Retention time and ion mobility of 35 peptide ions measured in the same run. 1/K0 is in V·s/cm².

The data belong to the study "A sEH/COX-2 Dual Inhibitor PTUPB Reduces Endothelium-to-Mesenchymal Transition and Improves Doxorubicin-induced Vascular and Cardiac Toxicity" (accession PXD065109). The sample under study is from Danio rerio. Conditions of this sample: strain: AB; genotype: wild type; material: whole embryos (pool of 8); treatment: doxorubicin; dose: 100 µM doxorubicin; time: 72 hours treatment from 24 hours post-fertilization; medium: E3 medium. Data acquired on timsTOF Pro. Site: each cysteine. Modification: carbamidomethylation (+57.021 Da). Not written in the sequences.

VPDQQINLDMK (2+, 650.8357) RT 59.8 min; 1/K0 = 0.931
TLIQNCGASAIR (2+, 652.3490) RT 60.0 min; 1/K0 = 0.912
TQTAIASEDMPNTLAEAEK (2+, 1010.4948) RT 58.5 min; 1/K0 = 1.136
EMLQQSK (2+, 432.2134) RT 18.5 min; 1/K0 = 0.762
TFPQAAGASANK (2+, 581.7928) RT 23.8 min; 1/K0 = 0.834
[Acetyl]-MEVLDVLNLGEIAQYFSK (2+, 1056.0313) RT 68.9 min; 1/K0 = 1.267
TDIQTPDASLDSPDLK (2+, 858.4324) RT 57.9 min; 1/K0 = 1.037
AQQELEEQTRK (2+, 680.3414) RT 18.5 min; 1/K0 = 0.934
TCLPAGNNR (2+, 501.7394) RT 20.6 min; 1/K0 = 0.791
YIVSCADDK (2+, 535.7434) RT 23.9 min; 1/K0 = 0.830
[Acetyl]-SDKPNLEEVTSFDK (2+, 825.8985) RT 61.8 min; 1/K0 = 1.033
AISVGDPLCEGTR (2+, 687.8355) RT 63.6 min; 1/K0 = 0.910
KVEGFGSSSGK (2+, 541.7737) RT 19.0 min; 1/K0 = 0.837
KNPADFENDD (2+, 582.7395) RT 23.8 min; 1/K0 = 0.836
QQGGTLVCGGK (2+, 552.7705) RT 21.0 min; 1/K0 = 0.828
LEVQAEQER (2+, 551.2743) RT 22.7 min; 1/K0 = 0.852
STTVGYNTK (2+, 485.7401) RT 19.8 min; 1/K0 = 0.793
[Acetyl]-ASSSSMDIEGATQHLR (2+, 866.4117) RT 58.9 min; 1/K0 = 1.122
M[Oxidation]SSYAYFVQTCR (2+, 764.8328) RT 61.8 min; 1/K0 = 0.980
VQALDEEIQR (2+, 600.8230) RT 57.7 min; 1/K0 = 0.875
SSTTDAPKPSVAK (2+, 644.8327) RT 20.1 min; 1/K0 = 0.935
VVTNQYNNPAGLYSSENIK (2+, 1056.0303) RT 58.9 min; 1/K0 = 1.153
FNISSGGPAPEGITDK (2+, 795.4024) RT 59.9 min; 1/K0 = 1.021
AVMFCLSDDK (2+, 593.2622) RT 67.1 min; 1/K0 = 0.874
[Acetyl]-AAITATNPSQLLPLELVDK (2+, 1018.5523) RT 67.0 min; 1/K0 = 1.201
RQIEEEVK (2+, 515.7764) RT 19.4 min; 1/K0 = 0.832
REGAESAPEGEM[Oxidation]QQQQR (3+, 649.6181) RT 17.8 min; 1/K0 = 0.772
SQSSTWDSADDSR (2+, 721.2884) RT 22.3 min; 1/K0 = 0.927
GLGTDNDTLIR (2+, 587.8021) RT 64.1 min; 1/K0 = 0.869
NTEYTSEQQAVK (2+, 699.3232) RT 21.7 min; 1/K0 = 0.946
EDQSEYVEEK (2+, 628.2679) RT 21.1 min; 1/K0 = 0.897
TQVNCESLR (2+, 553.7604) RT 22.7 min; 1/K0 = 0.839
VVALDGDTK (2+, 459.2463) RT 24.2 min; 1/K0 = 0.789
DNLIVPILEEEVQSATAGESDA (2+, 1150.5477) RT 66.7 min; 1/K0 = 1.252
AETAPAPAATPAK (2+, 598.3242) RT 51.1 min; 1/K0 = 0.827